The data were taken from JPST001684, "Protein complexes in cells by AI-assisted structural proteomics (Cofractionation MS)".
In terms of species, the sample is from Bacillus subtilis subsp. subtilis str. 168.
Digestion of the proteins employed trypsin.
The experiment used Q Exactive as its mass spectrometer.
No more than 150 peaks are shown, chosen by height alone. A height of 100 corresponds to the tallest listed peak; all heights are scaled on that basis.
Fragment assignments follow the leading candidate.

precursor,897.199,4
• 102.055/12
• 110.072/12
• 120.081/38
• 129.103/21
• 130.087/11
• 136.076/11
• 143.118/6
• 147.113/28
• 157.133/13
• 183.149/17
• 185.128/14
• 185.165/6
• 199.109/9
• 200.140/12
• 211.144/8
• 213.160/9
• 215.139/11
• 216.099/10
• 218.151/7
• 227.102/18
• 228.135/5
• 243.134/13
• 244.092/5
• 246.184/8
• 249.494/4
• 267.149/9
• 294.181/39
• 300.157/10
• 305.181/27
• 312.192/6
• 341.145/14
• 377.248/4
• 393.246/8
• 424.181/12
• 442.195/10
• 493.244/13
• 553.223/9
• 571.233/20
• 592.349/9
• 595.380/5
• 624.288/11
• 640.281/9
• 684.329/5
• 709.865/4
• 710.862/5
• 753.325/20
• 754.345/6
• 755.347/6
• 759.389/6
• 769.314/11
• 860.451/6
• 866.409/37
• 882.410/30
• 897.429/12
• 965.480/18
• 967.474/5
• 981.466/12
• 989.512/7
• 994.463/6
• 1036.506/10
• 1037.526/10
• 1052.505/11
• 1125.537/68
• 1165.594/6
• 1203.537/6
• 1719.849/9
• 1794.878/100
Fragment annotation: 147.113 = y1, 218.151 = y2, 305.181 = y3, 493.244 = y5, 624.288 = y6, 753.325 = y7, 866.409 = y8, 965.480 = y9, 1036.506 = y10, 1719.849 = y16, 216.099 = b3, 1125.537 = b11, 860.451 = b17^2, 129.103 = y1-18, 130.087 = y1-17, 200.140 = y2-18, 994.463 = b10-18, 709.865 = b14-18^2, 759.389 = b15-18^2, 294.181 = PLT-18 internal, 312.192 = PLT internal, 341.145 = PEN internal, 442.195 = PENT internal, 571.233 = PENTE internal, 595.380 = PLTVLA internal, 102.055 = imm(E), 110.072 = imm(H), 120.081 = imm(F)
Best candidate: TGGNFNNHIGLPLTVLAM(ox)PENTEIAVLEMGMSAK
P(correct): 70%
Could also be: TGGNFNNHIGLPLTVLAMPENTEIAVLEM(ox)GMSAK (prob. 20%)
Source protein: UDP-N-acetylmuramoyl-tripeptide--D-alanyl-D-alanine ligase (murF, P96613); Neutral mass: 3584.767 Da